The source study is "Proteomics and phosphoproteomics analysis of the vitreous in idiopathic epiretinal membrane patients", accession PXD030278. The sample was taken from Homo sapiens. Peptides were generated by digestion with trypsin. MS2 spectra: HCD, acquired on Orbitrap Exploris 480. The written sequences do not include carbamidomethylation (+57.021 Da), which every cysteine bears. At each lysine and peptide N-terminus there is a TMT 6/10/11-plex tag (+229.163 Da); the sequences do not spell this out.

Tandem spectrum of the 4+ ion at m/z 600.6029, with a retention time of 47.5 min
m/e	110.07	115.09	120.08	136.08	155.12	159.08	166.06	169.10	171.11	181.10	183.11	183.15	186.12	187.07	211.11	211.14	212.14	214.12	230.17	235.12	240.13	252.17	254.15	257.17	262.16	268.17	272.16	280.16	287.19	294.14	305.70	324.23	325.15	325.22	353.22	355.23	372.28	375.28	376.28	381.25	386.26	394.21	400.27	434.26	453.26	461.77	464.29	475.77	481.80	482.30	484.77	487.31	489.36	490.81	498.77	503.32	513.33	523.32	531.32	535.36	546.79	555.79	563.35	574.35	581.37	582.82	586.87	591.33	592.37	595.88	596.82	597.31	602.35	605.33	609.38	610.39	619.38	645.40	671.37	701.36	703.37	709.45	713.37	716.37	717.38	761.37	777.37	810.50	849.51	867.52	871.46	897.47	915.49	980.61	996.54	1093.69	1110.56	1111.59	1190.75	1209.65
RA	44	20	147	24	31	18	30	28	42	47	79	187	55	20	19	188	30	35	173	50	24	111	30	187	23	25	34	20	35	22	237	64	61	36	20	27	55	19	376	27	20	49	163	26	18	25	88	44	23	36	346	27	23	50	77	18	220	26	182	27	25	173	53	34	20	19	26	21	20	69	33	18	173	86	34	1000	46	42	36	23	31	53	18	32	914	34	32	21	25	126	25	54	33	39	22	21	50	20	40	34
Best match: GIMADPT(-h2o)VNVPLLGTVPHK - probable
Theoretical neutral mass: 2398.3812 Da
Mass error: +0.5 ppm
Explained intensity: 70%
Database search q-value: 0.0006
From protein: Wnt inhibitory factor 1 (WIF1, Q9Y5W5)
Protein positions: 112-130
Protein's organism: Homo sapiens
Measured neutral mass: 2398.382 Da
Order not fixed by the main ion series: P6-T7, N9-V10
Peak annotations: 110.07 is imm H, 155.12 is internal-T(-h2o)V-CO, 159.08 is internal-GT, 171.11 is internal-LG, 181.10 is internal-PT(-h2o), 183.11 is internal-T(-h2o)V, 183.15 is internal-PL-CO, 186.12 is internal-VN-CO, 187.07 is internal-AD, 211.14 is internal-PL, 214.12 is internal-VN, 230.17 is cleaved tag, 235.12 is internal-PH, 254.15 is internal-LGT-H2O, 257.17 is y2^2, 272.16 is internal-LGT, 280.16 is internal-PT(-h2o)V, 287.19 is b1, 305.70 is y3^2, 324.23 is internal-PLL, 355.23 is y4^2, 372.28 is a2, 376.28 is y1, 381.25 is internal-PLLG, 394.21 is internal-PT(-h2o)VN, 400.27 is b2, 434.26 is y6^2, 481.80 is y7-H2O^2, 482.30 is y7-NH3^2, 490.81 is y7^2, 503.32 is a3, 513.33 is y2, 531.32 is b3, 581.37 is internal-PLLGTV, 586.87 is y9-H2O^2, 595.88 is y9^2, 602.35 is b4, 610.39 is y3, 709.45 is y4, 717.38 is b5, 810.50 is y5, 849.51 is y6-H2O, 867.52 is y6, 897.47 is b7, 980.61 is y7, 996.54 is b8, 1093.69 is y8, 1190.75 is y9, 1209.65 is b10